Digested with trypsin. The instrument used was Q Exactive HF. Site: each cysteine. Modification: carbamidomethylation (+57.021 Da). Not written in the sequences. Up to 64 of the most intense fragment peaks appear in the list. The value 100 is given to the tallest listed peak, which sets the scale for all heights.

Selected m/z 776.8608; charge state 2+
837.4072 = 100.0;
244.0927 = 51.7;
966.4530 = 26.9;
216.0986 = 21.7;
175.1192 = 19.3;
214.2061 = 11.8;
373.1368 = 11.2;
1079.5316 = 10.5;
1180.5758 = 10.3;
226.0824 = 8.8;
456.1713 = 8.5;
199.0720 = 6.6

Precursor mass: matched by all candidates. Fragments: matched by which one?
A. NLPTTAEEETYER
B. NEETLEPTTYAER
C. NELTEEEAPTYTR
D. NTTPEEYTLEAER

The answer is B.

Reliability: confident
Explained peaks: y7+ (837.4072), b2+ (244.0927), y8+ (966.4530), a2+ (216.0986), y1+ (175.1192), b3+ (373.1368), y9+ (1079.5316), y10+ (1180.5758), b2-H2O+ (226.0824), b4-H2O+ (456.1713)